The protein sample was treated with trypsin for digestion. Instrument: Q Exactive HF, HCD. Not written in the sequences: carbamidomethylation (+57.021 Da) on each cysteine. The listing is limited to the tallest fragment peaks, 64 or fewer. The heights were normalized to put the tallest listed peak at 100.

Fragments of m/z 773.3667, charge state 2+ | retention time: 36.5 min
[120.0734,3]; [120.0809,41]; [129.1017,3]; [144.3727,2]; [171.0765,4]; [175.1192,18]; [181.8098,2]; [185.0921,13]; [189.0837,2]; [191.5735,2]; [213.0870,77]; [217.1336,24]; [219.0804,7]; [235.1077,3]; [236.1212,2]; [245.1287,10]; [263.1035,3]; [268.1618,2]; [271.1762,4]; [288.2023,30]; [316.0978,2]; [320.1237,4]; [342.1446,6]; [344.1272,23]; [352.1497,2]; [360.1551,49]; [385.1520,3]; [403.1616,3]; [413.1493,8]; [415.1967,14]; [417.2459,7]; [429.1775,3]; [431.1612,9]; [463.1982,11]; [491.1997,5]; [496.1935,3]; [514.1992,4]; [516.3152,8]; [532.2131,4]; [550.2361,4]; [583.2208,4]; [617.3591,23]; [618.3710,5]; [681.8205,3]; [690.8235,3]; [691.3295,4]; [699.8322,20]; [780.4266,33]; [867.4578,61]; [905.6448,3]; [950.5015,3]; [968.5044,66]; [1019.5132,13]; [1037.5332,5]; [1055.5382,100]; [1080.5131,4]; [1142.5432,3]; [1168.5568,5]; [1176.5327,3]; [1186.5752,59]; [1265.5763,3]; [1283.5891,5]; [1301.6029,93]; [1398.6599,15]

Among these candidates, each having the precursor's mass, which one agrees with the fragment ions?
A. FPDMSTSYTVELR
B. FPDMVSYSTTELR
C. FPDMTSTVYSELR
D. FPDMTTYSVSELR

Selected: A, FPDMSTSYTVELR.

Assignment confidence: confident, 99%
Fragment matches:
120.08 → imm. F
175.12 → y1
185.09 → int. PD-CO
213.09 → int. PD
217.13 → a2
219.08 → int. MS
245.13 → b2
271.18 → y2-NH3
288.20 → y2
342.14 → b3-H2O
344.13 → int. PDM
352.15 → int. TSY
360.16 → b3
417.25 → y3
431.16 → int. PDMS
463.20 → a4
491.20 → b4
516.32 → y4
617.36 → y5
690.82 → y12-H2O++
691.33 → y12-H2O++ isotope
699.83 → y12++
780.43 → y6
867.46 → y7
950.50 → y8-H2O
968.50 → y8
1037.53 → y9-H2O
1055.54 → y9
1186.58 → y10
1283.59 → y11-H2O
1301.60 → y11
1398.66 → y12